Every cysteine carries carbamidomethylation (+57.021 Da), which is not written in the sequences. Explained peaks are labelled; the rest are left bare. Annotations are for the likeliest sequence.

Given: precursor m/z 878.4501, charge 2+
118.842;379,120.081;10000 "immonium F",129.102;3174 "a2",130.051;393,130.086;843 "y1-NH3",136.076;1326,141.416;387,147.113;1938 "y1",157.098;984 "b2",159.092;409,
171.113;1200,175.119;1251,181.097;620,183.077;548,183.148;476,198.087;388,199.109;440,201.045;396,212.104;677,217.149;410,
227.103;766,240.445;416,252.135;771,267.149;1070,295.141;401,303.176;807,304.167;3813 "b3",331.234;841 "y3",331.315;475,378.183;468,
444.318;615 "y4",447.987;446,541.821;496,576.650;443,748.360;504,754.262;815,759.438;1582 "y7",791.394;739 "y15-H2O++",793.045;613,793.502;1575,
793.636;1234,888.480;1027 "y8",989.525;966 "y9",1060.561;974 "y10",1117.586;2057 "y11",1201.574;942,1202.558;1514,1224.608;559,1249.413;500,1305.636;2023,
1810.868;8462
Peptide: GVFFTSGATESNNIAIK
P(correct): 99%
Also possible: none close
Modifications: none
Chemical formula: C78H122N20O26
Calculated monoisotopic mass: 1754.8839 Da
Error: +1.0 ppm
Explained intensity: 46%
Cleavages seen: 10 of 16
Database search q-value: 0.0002
From protein: cysteine desulfurase (Tb11.55.0013, Q386Y7)
Protein positions: 102-118
Order taken from the database: G1-V2, F4-S6, S11-N13, A15-I16

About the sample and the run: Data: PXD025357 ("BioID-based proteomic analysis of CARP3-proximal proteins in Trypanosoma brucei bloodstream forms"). The specimen is from Trypanosoma brucei. Sample conditions: material: cells; time: bloodstream form. The peptides result from digestion with trypsin. Measured on Q Exactive. Fragments with a clear isotope pattern were recalculated as singly charged ions.